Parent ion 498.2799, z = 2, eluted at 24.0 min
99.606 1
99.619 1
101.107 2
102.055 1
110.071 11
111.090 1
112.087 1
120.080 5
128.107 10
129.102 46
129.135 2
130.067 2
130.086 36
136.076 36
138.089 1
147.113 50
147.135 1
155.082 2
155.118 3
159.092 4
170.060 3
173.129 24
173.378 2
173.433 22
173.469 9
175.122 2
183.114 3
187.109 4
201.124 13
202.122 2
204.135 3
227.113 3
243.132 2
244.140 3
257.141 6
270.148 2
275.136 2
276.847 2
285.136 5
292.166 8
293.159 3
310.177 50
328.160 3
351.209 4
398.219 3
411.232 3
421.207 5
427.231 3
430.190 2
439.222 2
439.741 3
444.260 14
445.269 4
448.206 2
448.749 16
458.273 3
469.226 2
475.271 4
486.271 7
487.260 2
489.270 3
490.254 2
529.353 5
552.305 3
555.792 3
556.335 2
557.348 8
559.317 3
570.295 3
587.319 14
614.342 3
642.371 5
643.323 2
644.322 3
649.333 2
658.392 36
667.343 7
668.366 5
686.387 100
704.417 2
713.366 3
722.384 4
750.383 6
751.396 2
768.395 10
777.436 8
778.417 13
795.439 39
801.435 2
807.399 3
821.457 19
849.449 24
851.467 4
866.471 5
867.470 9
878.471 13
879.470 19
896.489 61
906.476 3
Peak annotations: y1 = 147.11 | y2 = 310.18 | y3 = 439.22 | y4 = 552.31 | y6 = 795.44 | y6^2 = 398.22 | y7 = 896.49 | y7^2 = 448.75 | b2 = 201.12 | b4 = 444.26 | b5 = 557.35 | b6 = 686.39 | b7 = 849.45 | y1-18 = 129.10 | y1-17 = 130.09 | y2-18 = 292.17 | y3-18 = 421.21 | y6-18 = 777.44 | y6-17 = 778.42 | y7-18 = 878.47 | y7-17 = 879.47 | y7-18^2 = 439.74 | b2-18 = 183.11 | b3-18 = 270.15 | b4-17 = 427.23 | b6-18 = 668.37 | a2 = 173.13 | a6 = 658.39 | a7 = 821.46 | p-18^2 = 489.27 | internal SR = 244.14 | internal TSRL = 458.27 | internal SRLE = 486.27 | Imm-K = 101.11 | Imm-E = 102.06 | Imm-R-17 = 112.09 | Imm-Y = 136.08
Suggested sequence: VTSRLEYK (prob. 99%)
Chemical formula: C44H74N12O14
Theoretical neutral mass: 994.5447 Da
Share of listed intensity explained: 73%
Observed mass: 994.545 Da
Cleavage: one end was not made by the enzyme
Residues whose order the peaks leave open: S3-R4

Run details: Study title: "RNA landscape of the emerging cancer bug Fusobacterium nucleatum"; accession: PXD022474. Sample source (organism): Fusobacterium nucleatum subsp. nucleatum ATCC 23726. Sample conditions: strain: ATCC 23726. Enzyme: trypsin. Spectra were acquired by HCD fragmentation; the instrument was Orbitrap Fusion.